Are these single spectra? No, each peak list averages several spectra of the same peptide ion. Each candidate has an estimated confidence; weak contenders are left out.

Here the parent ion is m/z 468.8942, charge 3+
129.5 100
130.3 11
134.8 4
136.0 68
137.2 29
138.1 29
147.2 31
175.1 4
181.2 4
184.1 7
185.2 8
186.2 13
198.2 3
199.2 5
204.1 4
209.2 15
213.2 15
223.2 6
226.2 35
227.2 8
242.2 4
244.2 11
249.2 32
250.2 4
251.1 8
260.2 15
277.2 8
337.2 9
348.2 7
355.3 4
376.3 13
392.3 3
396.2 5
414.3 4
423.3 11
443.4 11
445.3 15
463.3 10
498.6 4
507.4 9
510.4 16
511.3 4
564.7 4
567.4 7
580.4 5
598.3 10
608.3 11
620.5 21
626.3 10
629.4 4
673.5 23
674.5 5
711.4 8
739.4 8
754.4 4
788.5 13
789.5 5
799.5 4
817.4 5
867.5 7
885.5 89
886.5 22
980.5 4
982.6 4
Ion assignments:
136.0 → Y immonium
147.2 → y1
242.2 → y2-H2O
249.2 → a2
260.2 → y2
277.2 → b2
337.2 → y5^2
392.3 → b3
423.3 → y3
443.4 → y7^2
463.3 → prec-H2O^3
507.4 → y8^2
510.4 → y4
511.3 → y4 13C
620.5 → y10-H2O^2
629.4 → y10^2
673.5 → y5
674.5 → y5 13C
788.5 → y6
789.5 → y6 13C
885.5 → y7
886.5 → y7 13C
982.6 → b8
Matches:
1. FEDKPDYSYLK, probability 0.99
Calculated monoisotopic mass: 1403.6609 Da
Intensity explained: 48%
Cleavages seen: 10 of 10

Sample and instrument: Taxon: Zea mays. Dissociation method: HCD. The fragment scans are low resolution (about ±0.5 m/z).